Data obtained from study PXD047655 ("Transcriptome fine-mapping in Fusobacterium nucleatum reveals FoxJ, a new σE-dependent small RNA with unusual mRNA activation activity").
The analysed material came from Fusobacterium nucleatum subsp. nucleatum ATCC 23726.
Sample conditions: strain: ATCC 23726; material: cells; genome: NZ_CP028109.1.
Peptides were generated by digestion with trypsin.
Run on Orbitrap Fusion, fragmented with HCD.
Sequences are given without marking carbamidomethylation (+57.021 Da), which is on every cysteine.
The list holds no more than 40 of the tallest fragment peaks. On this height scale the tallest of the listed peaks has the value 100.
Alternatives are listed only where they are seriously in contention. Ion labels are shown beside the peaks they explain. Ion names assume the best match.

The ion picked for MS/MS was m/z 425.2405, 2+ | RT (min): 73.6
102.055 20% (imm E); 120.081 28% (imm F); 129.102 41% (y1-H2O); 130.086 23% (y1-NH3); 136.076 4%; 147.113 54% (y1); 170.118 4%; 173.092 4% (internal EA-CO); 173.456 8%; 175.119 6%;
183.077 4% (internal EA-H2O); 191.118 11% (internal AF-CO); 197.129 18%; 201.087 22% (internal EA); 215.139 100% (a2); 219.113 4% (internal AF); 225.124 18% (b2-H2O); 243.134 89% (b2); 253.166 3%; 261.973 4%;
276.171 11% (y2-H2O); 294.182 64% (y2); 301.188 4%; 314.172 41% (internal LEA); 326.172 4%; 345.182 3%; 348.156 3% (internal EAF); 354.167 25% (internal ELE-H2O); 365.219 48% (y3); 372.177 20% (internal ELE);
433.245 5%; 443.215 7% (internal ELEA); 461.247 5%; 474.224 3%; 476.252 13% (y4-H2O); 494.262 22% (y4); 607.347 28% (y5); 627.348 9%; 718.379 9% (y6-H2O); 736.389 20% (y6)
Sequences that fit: {"IELEAFK": "99%"}
Theoretical neutral mass: 848.4644 Da
Matched intensity: 90%
Species: Fusobacterium nucleatum
Measured neutral mass: 848.466 Da
Order not fixed by the main ion series: none